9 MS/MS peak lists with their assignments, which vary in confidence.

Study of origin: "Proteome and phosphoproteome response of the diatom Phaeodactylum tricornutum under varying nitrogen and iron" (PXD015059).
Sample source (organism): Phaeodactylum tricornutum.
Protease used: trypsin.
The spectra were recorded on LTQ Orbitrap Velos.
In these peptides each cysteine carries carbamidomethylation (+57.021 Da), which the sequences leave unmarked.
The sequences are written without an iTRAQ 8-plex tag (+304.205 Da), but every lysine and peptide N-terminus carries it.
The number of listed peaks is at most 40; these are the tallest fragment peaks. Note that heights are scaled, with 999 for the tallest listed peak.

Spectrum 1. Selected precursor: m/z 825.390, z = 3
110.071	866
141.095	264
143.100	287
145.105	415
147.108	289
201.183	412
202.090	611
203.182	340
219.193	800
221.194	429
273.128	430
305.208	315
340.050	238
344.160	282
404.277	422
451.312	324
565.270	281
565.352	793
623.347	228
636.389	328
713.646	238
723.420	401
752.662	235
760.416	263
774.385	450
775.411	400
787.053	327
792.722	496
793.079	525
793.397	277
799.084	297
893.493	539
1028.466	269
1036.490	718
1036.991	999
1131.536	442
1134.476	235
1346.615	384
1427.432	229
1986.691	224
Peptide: PAADDLEDTNHS[+79.9663]TSAGGK
Est. probability: 60%
Lower-ranked matches: PAADDLEDTNHST[+79.9663]SAGGK 25%
The doubt is over which residue is modified.
Species: Phaeodactylum tricornutum
What each peak is for the first candidate: 110.071 [Imm-H], 565.352 [y3], 893.493 [y7-H3PO4], 792.722 [prec-H3PO4^3], 774.385 [b5], 1131.536 [b8], 723.420 [y5], 1346.615 [b10], 636.389 [y4], 451.312 [y1], 305.208 [intact tag]

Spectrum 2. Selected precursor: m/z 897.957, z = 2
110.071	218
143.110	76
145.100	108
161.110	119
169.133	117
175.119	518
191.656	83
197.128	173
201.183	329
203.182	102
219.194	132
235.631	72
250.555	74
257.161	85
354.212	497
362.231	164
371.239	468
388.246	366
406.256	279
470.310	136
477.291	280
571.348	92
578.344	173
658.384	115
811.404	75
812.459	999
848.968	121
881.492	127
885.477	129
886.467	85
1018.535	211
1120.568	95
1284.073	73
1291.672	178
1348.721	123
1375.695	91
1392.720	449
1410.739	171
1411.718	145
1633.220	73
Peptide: TATTHS[+79.9663]PGSTVPVR
Est. probability: 99%
Species: Phaeodactylum tricornutum
Order taken from the database: T4-S6, P7-G8, P12-V13
What each peak is: 812.459 [y8], 175.119 [y1], 354.212 [y3-NH3], 371.239 [y3], 477.291 [b2], 406.256 [b1], 110.071 [Imm-H], 1018.535 [y10-H3PO4], 1291.672 [y13-H3PO4], 197.128 [int(VP)], 578.344 [b3], 470.310 [y4], 885.477 [b6-H3PO4], 881.492 [y9-H3PO4], 848.968 [prec-H3PO4^2], 169.133 [int(VP-CO)], 658.384 [y6], 571.348 [y5], 257.161 [y2-NH3]

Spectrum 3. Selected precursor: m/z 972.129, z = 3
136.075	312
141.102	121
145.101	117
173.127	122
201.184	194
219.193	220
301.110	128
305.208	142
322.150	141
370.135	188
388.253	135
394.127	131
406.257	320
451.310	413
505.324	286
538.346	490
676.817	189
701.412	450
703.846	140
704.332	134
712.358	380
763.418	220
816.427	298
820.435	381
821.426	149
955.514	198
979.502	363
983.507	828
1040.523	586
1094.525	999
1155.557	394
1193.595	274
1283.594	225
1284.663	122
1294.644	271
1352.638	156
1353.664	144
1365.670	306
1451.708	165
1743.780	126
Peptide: TVGSGGGYGDQS[+79.9663]VATVDYDYSK
Est. probability: 99%
Species: Phaeodactylum tricornutum
Order taken from the database: G3-G6, S12-V13
What each peak is: 1094.525 [y6], 983.507 [b8], 1040.523 [b9], 538.346 [y2], 701.412 [y3], 451.310 [y1], 1155.557 [b10], 820.435 [b7], 979.502 [y5], 406.257 [b1], 136.075 [Imm-Y], 1365.670 [y9], 816.427 [y4], 505.324 [b2], 1193.595 [y7], 1294.644 [y8], 1283.594 [b11], 763.418 [b6], 955.514 [a8], 1451.708 [b13-H3PO4], 1352.638 [b12-H3PO4], 305.208 [intact tag], 301.110 [int(GDQ)]

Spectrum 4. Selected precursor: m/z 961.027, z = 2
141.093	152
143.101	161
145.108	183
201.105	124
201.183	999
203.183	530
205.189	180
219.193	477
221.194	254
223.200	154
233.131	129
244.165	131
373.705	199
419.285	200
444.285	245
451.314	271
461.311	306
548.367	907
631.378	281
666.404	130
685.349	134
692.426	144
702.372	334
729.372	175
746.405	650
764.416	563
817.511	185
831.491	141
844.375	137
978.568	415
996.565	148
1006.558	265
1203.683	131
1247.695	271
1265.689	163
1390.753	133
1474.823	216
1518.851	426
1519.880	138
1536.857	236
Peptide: RTS[+79.9663]DIFPTAPK
Est. probability: 85%
Lower-ranked matches: RT[+79.9663]SDIFPTAPK 15%
The doubt is over which residue is modified.
Species: Phaeodactylum tricornutum
Order taken from the database: T2-S3, I5-F6, P7-A9
What each peak is for the first candidate: 548.367 [y2], 746.405 [b4-H3PO4], 461.311 [b1], 631.378 [b3-H3PO4], 451.314 [y1], 1006.558 [b6-H3PO4], 817.511 [y5], 729.372 [b3], 844.375 [b4]

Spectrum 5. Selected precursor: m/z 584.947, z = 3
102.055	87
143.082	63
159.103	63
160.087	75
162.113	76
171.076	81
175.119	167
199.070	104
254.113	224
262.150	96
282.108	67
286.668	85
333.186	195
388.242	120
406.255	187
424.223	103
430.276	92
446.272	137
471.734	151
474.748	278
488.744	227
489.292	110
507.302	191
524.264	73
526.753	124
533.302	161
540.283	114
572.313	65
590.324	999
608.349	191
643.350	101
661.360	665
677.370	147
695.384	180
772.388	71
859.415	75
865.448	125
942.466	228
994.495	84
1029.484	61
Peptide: TTTSTS[+79.9663]EAGSLASR
Est. probability: 90%
Species: Phaeodactylum tricornutum
Order taken from the database: T5-E7
What each peak is: 590.324 [y6], 661.360 [y7], 333.186 [y3], 507.302 [b2], 608.349 [b3], 406.255 [b1], 695.384 [b4], 175.119 [y1], 533.302 [y5], 677.370 [b4-H2O], 446.272 [y4], 865.448 [b6-H3PO4], 489.292 [b2-H2O], 643.350 [y7-H2O], 262.150 [y2], 102.055 [Imm-E], 994.495 [b7-H3PO4], 859.415 [y9-H3PO4], 772.388 [y8-H2O], 572.313 [y6-H2O]

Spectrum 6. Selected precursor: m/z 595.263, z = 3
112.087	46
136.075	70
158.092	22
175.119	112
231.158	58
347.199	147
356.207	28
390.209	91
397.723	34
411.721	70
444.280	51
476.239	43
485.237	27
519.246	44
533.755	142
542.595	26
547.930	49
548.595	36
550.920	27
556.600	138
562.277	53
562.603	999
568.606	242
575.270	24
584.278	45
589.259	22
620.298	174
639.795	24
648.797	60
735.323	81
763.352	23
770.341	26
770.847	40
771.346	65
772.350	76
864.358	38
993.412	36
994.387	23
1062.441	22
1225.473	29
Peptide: RYS[+79.9663]EEDTETNR
Est. probability: 99%
Species: Phaeodactylum tricornutum
Order taken from the database: Y2-S3, T9-N10
What each peak is: 562.603 [prec-H3PO4^3], 620.298 [y5], 347.199 [b3-H3PO4^2], 533.755 [b6-H3PO4^2], 175.119 [y1], 390.209 [y3], 735.323 [y6], 136.075 [Imm-Y], 411.721 [b4-H3PO4^2], 648.797 [b8-H3PO4^2], 231.158 [b1^2], 112.087 [Imm-R-NH3], 584.278 [b7-H3PO4^2], 519.246 [y4], 476.239 [b5-H3PO4^2], 864.358 [y7], 993.412 [y8], 1225.473 [y10-H3PO4], 158.092 [y1-NH3], 589.259 [prec-H2O^3], 1062.441 [y9-H3PO4]

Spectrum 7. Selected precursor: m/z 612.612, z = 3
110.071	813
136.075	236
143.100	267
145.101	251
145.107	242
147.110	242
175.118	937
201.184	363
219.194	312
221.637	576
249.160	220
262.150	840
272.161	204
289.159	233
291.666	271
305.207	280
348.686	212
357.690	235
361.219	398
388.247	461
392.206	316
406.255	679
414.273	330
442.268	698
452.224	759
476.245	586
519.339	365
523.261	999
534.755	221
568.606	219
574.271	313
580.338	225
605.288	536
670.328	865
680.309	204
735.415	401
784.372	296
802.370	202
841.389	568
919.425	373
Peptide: TLTDSNS[+79.9663]QEDVSR
Est. probability: 85%
Lower-ranked matches: TLTDS[+79.9663]NSQEDVSR 10%
The doubt is over which residue is modified.
Species: Phaeodactylum tricornutum
Order taken from the database: T3-D4, S5-Q8
What each peak is for the first candidate: 175.118 [y1], 262.150 [y2], 406.255 [b1], 476.245 [y4], 605.288 [y5], 735.415 [b4], 361.219 [y3], 519.339 [b2], 802.370 [y7-H3PO4]

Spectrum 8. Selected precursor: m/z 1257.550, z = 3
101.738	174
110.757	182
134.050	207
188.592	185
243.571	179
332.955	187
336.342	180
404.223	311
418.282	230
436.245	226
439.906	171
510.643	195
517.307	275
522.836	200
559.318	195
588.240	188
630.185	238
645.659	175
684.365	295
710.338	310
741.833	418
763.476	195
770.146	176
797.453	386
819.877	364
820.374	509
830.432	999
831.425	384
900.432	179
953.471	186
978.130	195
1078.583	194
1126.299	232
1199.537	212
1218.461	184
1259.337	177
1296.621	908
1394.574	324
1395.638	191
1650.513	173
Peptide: MFTIHDM[+15.9949]GDNVGYTSEEEPGNES[+79.9663]PSELTAGR
Est. probability: 90%
Species: Phaeodactylum tricornutum
Order taken from the database: M1-T3, H5-N10, V11-G12, Y13-S23, P24-E26, T28-R31
What each peak is: 830.432 [y8], 1296.621 [y13-H3PO4], 820.374 [b12^2 iso1], 741.833 [b10^2], 797.453 [b4], 819.877 [b12^2], 404.223 [y4], 684.365 [b3], 517.307 [y5]

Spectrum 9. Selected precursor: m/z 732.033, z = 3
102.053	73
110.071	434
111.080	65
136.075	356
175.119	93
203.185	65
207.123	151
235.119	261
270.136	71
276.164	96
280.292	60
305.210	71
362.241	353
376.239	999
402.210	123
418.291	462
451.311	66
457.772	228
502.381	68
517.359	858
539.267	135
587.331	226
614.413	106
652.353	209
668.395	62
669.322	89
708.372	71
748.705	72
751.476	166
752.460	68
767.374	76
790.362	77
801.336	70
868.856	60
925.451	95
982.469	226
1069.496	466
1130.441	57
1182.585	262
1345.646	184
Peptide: LVPHYISGSADLHGS[+79.9663]TR
Est. probability: 95%
Species: Phaeodactylum tricornutum
Order taken from the database: I6-S15
What each peak is: 376.239 [b4^2], 517.359 [b2], 1069.496 [y11-H3PO4], 418.291 [b1], 110.071 [Imm-H], 136.075 [Imm-Y], 1182.585 [y12-H3PO4], 235.119 [int(PH)], 457.772 [b5^2], 982.469 [y10-H3PO4], 652.353 [y6-H3PO4], 1345.646 [y13-H3PO4], 751.476 [b4], 207.123 [int(PH-CO)], 539.267 [y5-H3PO4], 402.210 [y4-H3PO4], 614.413 [b3], 276.164 [y2], 925.451 [y9-H3PO4], 175.119 [y1], 767.374 [y7-H3PO4], 305.210 [intact tag], 270.136 [y5-H3PO4^2]